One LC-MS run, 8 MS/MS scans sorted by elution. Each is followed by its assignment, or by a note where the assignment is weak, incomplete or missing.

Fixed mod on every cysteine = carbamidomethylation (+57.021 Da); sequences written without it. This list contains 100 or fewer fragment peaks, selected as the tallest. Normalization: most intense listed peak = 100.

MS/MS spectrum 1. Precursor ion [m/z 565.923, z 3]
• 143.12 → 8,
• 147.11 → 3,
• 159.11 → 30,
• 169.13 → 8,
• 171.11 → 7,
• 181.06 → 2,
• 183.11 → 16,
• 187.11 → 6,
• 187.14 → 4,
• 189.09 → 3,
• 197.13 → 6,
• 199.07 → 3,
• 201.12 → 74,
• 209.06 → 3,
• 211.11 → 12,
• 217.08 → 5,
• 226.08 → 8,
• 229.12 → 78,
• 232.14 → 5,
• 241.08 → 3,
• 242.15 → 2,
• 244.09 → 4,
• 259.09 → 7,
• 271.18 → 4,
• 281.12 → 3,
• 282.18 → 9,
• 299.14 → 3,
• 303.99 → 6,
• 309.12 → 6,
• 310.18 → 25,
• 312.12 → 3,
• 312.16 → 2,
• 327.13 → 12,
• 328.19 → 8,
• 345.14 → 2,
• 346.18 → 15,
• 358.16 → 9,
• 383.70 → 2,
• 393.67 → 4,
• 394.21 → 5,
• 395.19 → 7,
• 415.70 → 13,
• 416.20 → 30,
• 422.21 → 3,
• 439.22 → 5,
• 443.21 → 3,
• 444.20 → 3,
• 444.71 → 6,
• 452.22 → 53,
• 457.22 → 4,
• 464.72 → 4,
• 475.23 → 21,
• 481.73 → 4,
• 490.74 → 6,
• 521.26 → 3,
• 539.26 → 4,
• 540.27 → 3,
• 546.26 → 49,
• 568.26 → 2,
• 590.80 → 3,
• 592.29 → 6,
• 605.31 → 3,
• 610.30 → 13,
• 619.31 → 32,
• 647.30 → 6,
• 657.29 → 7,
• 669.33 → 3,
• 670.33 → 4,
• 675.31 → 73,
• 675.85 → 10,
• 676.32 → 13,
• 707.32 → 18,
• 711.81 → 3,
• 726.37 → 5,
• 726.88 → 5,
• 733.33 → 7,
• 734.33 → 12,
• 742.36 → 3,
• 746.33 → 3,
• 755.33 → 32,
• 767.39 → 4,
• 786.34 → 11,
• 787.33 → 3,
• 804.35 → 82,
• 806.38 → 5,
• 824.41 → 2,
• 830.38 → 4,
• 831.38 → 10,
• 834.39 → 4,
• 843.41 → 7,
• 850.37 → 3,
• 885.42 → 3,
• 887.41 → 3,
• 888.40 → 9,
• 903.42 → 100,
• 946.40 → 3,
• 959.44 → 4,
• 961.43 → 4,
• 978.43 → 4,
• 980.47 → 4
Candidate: SVSETDVQEECREK (good, 90%)
Share of listed intensity explained: 9% | Order not fixed by the main ion series: S1-V2, T5-D6, C11-E13
Peak annotations: y1 at 147.11, a2 at 159.11, b2 at 187.11, y8²⁺ at 539.26, y4 at 592.29, y10²⁺ at 647.30, y11²⁺ at 711.81, y12-H2O²⁺ at 746.33, y12²⁺ at 755.33, y6 at 850.37, y7 at 978.43
Probable second peptide in the scan: EVVEEAENGR, charge 2, m/z 566.27; its peaks: b2 at 229.12, y2 at 232.14, b3 at 328.19, y3 at 346.18, y4 at 475.23, y5 at 546.26, y6 at 675.31, y7 at 804.35, y8 at 903.42

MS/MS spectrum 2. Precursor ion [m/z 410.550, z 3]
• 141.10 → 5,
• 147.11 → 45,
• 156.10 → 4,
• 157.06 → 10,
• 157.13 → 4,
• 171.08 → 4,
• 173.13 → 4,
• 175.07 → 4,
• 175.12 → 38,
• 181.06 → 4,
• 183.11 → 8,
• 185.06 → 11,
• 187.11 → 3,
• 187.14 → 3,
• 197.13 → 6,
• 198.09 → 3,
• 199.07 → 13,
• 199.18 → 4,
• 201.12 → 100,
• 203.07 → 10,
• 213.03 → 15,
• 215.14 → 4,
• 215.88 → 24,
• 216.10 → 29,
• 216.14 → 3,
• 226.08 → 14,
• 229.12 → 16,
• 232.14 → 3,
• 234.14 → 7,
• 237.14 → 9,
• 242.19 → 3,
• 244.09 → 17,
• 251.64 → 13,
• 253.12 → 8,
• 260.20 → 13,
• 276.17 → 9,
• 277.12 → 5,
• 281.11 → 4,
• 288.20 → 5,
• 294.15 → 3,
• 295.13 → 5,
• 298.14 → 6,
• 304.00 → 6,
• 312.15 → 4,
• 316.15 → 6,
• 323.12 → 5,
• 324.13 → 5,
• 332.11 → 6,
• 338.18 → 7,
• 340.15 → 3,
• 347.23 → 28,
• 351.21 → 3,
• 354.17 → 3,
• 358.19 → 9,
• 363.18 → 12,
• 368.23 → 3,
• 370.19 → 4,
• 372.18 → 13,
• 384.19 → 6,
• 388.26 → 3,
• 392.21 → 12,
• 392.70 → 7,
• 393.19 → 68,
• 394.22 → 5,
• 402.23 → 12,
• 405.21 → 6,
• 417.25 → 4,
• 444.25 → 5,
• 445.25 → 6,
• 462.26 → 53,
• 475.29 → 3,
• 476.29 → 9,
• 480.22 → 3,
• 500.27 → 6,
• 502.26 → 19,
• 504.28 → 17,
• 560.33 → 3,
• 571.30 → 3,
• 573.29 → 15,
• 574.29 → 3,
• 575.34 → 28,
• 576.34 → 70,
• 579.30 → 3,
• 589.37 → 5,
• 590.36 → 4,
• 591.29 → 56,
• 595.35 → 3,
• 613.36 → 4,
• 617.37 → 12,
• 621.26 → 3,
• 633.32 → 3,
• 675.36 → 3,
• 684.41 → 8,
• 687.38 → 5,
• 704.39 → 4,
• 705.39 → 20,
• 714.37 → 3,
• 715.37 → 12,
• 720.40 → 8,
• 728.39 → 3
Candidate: KLEELDPETR (good, 90%)
Share of listed intensity explained: 9% | Order not fixed by the main ion series: K1-L2
Peak annotations: y1 at 175.12, b2 at 242.19, y4²⁺ at 251.64, y2 at 276.17, y3 at 405.21, b4 at 500.27, y4 at 502.26, b5-H2O at 595.35, b5 at 613.36, b6 at 728.39

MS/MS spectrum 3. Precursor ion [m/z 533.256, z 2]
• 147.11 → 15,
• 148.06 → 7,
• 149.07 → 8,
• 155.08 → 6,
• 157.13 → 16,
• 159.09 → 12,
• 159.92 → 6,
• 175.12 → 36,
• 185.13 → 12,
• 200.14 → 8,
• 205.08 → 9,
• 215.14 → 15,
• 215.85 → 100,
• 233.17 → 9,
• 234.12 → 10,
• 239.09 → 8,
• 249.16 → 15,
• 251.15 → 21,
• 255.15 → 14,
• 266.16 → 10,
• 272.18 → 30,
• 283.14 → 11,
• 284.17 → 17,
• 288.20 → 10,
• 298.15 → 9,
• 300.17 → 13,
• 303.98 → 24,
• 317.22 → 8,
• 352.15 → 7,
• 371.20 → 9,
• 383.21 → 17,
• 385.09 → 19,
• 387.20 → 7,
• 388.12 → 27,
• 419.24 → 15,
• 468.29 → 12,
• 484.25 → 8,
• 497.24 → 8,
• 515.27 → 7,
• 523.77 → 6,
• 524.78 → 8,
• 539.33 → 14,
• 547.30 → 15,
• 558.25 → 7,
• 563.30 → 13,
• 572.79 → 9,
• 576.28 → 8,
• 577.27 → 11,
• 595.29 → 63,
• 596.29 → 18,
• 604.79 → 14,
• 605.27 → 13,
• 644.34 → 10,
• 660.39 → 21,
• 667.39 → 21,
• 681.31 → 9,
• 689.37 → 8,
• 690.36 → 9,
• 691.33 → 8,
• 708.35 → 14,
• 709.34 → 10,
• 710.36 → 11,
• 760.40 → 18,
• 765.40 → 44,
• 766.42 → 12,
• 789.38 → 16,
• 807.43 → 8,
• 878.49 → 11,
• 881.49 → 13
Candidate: EEM[Oxidation]LQMIR (good, 90%)
Share of listed intensity explained: 13% | Order not fixed by the main ion series: none
Peak annotations: y1 at 175.12, y2 at 288.20, b3-H2O at 388.12, y3 at 419.24, y4 at 547.30, y5 at 660.39, y6 at 807.43

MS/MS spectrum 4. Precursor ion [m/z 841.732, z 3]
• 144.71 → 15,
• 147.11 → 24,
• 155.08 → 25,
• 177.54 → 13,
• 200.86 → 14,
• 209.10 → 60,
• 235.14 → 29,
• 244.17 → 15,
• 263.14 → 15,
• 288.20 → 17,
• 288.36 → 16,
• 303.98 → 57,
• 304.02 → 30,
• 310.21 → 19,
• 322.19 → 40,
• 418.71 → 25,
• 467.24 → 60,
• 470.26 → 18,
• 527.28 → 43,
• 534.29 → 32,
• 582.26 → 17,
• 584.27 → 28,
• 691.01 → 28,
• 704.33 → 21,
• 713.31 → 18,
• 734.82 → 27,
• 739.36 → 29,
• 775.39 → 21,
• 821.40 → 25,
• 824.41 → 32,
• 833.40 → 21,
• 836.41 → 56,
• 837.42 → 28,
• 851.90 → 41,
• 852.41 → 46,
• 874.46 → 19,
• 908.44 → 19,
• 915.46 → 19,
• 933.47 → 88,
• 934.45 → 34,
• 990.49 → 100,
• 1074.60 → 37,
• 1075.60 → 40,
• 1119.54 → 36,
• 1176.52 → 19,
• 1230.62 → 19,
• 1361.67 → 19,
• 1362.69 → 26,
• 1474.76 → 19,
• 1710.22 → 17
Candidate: YVTAVEGTPGTAEQEGPPPDGPPEK (good, 90%)
Share of listed intensity explained: 49% | Order not fixed by the main ion series: Y1-V2, T3-V5, E6-T8, P9-Q14, P19-D20, P22-E24
Peak annotations: y1 at 147.11, internal PG at 155.08, a2 at 235.14, b2 at 263.14, y8²⁺ at 418.71, y9²⁺ at 467.24, y4 at 470.26, y5 at 527.28, b5 at 534.29, internal PGTAEQ at 584.27, y7 at 739.36, b8 at 821.40, y8 at 836.41, y17²⁺ at 851.90, y17²⁺ 13C at 852.41, y9-H2O at 915.46, y9 at 933.47, y10 at 990.49, y11 at 1119.54

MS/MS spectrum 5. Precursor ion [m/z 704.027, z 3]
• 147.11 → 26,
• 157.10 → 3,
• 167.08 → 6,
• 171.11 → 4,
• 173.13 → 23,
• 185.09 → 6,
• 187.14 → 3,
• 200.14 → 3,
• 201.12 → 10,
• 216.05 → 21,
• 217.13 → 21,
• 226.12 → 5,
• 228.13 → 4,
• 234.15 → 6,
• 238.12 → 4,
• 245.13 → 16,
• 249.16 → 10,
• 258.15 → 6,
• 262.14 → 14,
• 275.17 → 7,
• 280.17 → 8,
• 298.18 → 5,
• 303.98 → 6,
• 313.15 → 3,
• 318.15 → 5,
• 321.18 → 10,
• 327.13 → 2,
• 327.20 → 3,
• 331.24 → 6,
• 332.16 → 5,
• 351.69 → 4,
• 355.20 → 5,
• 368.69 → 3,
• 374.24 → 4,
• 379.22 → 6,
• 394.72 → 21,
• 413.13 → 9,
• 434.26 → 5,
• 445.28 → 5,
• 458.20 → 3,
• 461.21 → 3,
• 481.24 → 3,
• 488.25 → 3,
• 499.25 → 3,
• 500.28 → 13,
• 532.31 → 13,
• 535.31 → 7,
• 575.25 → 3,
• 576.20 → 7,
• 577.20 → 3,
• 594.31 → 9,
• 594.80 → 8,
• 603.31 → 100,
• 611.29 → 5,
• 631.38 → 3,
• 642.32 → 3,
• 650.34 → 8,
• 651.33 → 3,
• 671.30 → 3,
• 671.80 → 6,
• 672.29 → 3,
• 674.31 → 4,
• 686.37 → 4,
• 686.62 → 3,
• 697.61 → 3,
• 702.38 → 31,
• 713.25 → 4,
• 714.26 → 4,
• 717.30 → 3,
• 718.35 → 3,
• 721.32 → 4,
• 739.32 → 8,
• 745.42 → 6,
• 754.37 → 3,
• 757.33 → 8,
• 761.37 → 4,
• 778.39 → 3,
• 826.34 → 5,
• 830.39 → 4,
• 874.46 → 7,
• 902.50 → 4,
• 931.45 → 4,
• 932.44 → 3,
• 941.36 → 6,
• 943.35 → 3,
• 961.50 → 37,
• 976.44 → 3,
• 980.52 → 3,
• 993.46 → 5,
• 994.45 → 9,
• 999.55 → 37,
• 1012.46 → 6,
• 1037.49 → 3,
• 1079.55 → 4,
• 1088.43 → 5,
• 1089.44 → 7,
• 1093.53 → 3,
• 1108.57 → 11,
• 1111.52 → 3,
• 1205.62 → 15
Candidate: EEPQSSVPSAVPSLPAGSGVSK (good, 90%)
Share of listed intensity explained: 20% | Order not fixed by the main ion series: E1-V7, P8-A10, S13-L14, P15-V20
Peak annotations: y1 at 147.11, y2 at 234.15, y8²⁺ at 351.69, y11²⁺ at 500.28, y8 at 702.38, b7-H2O at 739.32, b7 at 757.33, y10 at 902.50, b10-H2O at 994.45, y11 at 999.55, b10 at 1012.46, b11-H2O at 1093.53, b11 at 1111.52
Probable second peptide in the scan: SLPFSENVSAVQK, charge 2, m/z 703.37; its peaks: b2 at 201.12, y2 at 275.17, b3 at 298.18, y3 at 374.24, y4 at 445.28, y5 at 532.31, y6 at 631.38, y7 at 745.42, y8 at 874.46, y9 at 961.50, y10 at 1108.57, y11 at 1205.62

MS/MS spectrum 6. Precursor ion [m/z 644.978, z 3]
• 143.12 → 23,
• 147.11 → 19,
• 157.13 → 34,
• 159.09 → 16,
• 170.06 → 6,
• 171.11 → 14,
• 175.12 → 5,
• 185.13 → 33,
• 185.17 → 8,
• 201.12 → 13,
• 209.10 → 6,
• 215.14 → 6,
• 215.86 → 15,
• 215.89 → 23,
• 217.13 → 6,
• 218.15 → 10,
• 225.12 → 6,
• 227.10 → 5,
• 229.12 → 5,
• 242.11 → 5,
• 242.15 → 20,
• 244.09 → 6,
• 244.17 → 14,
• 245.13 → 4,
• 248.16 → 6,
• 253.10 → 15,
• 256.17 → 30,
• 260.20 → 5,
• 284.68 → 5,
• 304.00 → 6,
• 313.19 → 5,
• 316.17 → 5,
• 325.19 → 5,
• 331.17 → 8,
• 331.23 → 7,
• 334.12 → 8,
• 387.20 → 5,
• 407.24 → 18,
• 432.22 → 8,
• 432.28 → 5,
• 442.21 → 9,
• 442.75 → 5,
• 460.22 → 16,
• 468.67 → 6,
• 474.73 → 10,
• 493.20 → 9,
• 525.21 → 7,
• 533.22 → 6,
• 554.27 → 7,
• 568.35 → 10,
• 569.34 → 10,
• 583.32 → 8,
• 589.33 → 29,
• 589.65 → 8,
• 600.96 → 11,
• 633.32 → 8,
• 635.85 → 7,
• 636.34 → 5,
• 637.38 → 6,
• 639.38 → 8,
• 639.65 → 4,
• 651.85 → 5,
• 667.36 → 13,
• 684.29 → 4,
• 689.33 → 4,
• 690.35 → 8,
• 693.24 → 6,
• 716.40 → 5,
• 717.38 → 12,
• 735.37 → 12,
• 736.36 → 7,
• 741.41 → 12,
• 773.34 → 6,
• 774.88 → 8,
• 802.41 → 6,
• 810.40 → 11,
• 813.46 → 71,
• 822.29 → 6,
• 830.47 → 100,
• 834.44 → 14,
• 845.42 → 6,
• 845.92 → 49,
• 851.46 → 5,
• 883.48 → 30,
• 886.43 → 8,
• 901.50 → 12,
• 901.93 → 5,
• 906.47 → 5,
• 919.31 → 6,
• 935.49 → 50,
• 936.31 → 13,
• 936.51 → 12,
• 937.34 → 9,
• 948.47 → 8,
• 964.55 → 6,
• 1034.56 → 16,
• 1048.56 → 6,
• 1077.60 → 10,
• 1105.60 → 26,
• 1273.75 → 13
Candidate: WM[Oxidation]QACENLAPFHTALK (firm, 99%)
Share of listed intensity explained: 16% | Order not fixed by the main ion series: W1-M2, N7-L8
Peak annotations: y1 at 147.11, Imm-W at 159.09, y2 at 260.20, y3 at 331.23, b2 at 334.12, y7²⁺ at 407.24, y4 at 432.28, y8²⁺ at 442.75, b4 at 533.22, y5 at 569.34, b5 at 693.24, y6 at 716.40, y13²⁺ at 736.36, y7 at 813.46, b6 at 822.29, b7-NH3 at 919.31
Probable second peptide in the scan: AIAVTVQEMVTK, charge 2, m/z 645.36; its peaks: b2 at 185.13, y2 at 248.16, b3 at 256.17, y6 at 735.37, y7 at 834.44, y8 at 935.49, y9 at 1034.56, y10 at 1105.60

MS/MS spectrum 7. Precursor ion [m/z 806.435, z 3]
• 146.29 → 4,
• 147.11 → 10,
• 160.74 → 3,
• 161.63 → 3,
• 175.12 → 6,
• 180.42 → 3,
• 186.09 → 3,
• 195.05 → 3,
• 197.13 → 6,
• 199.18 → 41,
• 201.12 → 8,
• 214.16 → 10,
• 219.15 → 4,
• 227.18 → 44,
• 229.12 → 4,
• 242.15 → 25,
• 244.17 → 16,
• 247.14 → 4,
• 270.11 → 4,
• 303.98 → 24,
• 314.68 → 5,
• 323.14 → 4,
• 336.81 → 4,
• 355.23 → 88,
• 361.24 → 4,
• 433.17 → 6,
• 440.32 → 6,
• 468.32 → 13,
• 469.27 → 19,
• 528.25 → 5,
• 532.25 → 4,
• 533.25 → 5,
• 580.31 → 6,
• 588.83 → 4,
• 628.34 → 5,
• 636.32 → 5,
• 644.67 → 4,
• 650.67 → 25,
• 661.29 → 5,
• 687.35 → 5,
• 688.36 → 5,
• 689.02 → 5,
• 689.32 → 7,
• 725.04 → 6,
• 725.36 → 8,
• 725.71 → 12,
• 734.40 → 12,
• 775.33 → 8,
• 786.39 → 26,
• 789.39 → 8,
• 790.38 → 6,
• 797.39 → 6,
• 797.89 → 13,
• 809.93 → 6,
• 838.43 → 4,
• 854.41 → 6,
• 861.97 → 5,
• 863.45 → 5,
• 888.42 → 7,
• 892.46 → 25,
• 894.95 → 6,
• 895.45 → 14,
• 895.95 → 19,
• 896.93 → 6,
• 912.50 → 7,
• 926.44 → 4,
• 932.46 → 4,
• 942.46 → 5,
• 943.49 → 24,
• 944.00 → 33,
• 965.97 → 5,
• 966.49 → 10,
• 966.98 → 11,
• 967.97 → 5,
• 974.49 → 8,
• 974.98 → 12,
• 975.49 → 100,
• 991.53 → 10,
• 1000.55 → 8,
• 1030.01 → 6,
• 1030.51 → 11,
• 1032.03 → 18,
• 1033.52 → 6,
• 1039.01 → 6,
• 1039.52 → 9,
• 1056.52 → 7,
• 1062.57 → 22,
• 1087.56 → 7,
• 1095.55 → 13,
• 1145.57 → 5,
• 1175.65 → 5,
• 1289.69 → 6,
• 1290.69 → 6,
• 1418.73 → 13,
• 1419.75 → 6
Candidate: LLQLPSM[Oxidation]TVENIAVSAHQPQPK (firm, 99%)
Share of listed intensity explained: 57% | Order not fixed by the main ion series: P5-M7, T8-V9, S15-A16, H17-Q18, P19-Q20
Peak annotations: y1 at 147.11, a2 at 199.18, internal TV at 201.12, internal LQ-CO at 214.16, b2 at 227.18, internal VE at 229.12, internal LQ at 242.15, y2 at 244.17, b3 at 355.23, internal PSM[Oxidation]T at 433.17, a4 at 440.32, b4 at 468.32, y4 at 469.27, internal PSM[Oxidation]TV at 532.25, y5-NH3 at 580.31, y19³⁺ at 688.36, y6 at 734.40, y15²⁺ at 809.93, y8 at 892.46, y18-CH4SO²⁺ at 943.49, y18-CH4SO²⁺ 13C at 944.00, b18-NH3²⁺ at 966.49, y18-NH3²⁺ at 966.98, y18²⁺ at 975.49, y9 at 991.53, y19²⁺ at 1032.03, y10 at 1062.57, b20²⁺ at 1087.56, y11 at 1175.65, y12 at 1289.69, y12 13C at 1290.69, y13 at 1418.73

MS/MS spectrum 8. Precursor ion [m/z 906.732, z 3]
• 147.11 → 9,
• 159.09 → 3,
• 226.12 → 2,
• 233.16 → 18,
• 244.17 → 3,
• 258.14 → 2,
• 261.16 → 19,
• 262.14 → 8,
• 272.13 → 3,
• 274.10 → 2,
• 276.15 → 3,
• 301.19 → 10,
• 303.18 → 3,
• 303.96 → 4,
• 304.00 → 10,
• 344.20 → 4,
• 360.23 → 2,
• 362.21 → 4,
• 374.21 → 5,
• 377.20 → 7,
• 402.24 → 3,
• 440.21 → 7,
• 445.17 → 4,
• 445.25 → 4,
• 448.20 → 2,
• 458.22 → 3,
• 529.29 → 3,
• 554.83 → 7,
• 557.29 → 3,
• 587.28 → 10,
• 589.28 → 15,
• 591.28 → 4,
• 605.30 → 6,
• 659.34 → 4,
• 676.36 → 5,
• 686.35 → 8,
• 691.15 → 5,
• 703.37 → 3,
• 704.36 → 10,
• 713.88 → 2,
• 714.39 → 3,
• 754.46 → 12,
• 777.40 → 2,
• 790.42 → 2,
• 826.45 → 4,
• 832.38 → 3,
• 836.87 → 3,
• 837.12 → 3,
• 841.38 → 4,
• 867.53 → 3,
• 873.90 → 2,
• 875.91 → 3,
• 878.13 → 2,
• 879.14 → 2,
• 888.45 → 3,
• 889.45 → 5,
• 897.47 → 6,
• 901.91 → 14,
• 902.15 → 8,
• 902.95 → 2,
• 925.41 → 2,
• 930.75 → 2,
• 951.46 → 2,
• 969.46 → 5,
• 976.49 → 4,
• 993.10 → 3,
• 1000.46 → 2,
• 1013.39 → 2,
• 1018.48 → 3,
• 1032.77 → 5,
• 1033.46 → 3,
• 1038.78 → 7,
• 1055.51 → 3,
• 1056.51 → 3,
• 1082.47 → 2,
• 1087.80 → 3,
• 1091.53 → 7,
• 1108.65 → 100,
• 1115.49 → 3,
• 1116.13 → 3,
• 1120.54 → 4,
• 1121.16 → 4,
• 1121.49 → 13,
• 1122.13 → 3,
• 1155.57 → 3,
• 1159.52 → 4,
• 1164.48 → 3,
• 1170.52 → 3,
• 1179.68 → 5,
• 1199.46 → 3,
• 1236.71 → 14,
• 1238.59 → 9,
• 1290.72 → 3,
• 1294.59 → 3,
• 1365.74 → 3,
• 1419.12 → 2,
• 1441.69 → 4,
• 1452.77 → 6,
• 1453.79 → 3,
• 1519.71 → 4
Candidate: ANHGPGMSM[Oxidation]NWPQFEEWSVDLNR (tentative, 45%) / ANHGPGM[Oxidation]SMNWPQFEEWSVDLNR (tentative, 40%)
Positional isomers that this scan does not fully resolve.
Peak annotations (top candidate): Imm-W at 159.09, y3 at 402.24, y6-NH3 at 686.35, y6 at 703.37, y7 at 889.45, y14-NH3²⁺ at 901.91, y8-H2O at 1000.46, b10 at 1013.39, y8 at 1018.48, y18²⁺ at 1121.49, b11 at 1199.46, y10 at 1294.59, y12 at 1519.71
Probable second peptide in the scan: LFVSEGAPGSLPVLAAAGR, charge 2, m/z 906.51; its peaks: b2 at 261.16, b3 at 360.23, y4 at 374.21, y5 at 445.25, y9 at 867.53, y13 at 1179.68, y15 at 1365.74, y16 at 1452.77

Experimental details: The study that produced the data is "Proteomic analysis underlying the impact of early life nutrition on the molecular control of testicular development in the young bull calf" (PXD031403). The sample analysed here came from Bos taurus. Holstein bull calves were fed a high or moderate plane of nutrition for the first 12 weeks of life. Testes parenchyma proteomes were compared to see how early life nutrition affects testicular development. Recorded for this sample: material: testes parenchyma. Enzyme: trypsin. Instrument = Q Exactive; fragmentation = HCD.